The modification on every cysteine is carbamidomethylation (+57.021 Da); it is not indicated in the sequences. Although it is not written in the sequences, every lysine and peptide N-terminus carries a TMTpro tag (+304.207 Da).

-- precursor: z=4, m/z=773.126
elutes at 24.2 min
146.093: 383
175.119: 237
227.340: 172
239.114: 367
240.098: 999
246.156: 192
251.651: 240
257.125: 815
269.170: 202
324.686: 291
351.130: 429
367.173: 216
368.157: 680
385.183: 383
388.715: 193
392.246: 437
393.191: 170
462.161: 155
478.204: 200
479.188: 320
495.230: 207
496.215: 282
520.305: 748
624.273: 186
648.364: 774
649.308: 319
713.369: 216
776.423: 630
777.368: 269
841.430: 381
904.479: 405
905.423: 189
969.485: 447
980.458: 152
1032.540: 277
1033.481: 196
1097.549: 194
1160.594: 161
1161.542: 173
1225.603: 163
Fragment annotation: 648.364 (b3) | 520.305 (b2) | 776.423 (b4) | 969.485 (y8-CH4SO) | 392.246 (b1) | 904.479 (b5) | 385.183 (int QQQ) | 841.430 (y7-CH4SO) | 649.308 (y5) | 1032.540 (b6) | 777.368 (y6) | 175.119 (y1) | 713.369 (y6-CH4SO) | 1033.481 (y8) | 1097.549 (y9-CH4SO) | 246.156 (y2) | 905.423 (y7) | 1161.542 (y9) | 393.191 (y3) | 1225.603 (y10-CH4SO) | 1160.594 (b7)
Proposed sequence: SQQQQQQQQQQQQQQQQQQM(ox)AR
Probability: 0.99
Modifications: oxidation on M20; Share of listed intensity explained: 52%; Cleavages seen: 15 of 21; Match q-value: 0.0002; From protein: Nuclear receptor co-repressor 2 (Ncor2, A0A0G2JU91); Location: 493-514; Residues whose order the peaks leave open: none

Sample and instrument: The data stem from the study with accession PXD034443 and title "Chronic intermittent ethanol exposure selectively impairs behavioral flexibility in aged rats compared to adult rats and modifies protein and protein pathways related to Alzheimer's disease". The biological source of the sample is Rattus norvegicus. The enzyme used for digestion was trypsin. Instrument: Q Exactive HF.